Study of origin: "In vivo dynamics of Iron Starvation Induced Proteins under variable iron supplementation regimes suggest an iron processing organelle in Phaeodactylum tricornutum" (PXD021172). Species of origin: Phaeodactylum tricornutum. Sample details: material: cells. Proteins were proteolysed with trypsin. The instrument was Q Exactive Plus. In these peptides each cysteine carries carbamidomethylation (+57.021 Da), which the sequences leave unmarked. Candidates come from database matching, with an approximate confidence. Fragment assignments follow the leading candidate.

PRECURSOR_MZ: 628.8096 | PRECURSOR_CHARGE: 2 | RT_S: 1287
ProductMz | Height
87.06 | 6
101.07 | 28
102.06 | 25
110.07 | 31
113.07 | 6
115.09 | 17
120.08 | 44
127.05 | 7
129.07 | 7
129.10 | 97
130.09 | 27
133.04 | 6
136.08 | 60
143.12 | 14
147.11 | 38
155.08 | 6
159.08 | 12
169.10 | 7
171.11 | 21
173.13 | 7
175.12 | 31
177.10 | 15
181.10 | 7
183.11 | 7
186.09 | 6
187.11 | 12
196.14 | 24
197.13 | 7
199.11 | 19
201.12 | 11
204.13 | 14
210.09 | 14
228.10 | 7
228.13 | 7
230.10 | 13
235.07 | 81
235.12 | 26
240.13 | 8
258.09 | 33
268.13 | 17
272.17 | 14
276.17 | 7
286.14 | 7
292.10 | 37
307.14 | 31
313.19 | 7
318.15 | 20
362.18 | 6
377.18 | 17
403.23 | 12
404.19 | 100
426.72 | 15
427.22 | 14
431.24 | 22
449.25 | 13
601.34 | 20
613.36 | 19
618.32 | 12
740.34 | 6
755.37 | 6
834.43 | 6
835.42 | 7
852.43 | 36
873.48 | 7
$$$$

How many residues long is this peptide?
Its length is 11 residues.

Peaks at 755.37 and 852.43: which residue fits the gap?
Taking the difference yields 97.06, in agreement with proline (P), residue mass 97.05.

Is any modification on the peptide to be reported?
Yes, the peptide has oxidation on M1.

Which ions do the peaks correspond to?
147.11 = y1, 307.14 = y2, 404.19 = y3, 618.32 = y5, 755.37 = y6, 852.43 = y7, 426.72 = y7^2+, 235.07 = b2, 292.10 = b3, 740.34 = b7, 427.22 = b8^2+, 129.10 = y1-18, 130.09 = y1-17, 834.43 = y7-18, 228.10 = b3-64, 835.42 = b8-18, 449.25 = LPHT internal, 110.07 = immonium H, 133.04 = immonium C(cam)

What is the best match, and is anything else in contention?
M(+15.99)SGLPHTIPCK
Estimated confidence: 0.99
Lower-ranked matches: none close

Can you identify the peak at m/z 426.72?
For m/z 426.72, the assignment is y7^2+: the last 7 residues (PHTIPCK), charge 2+.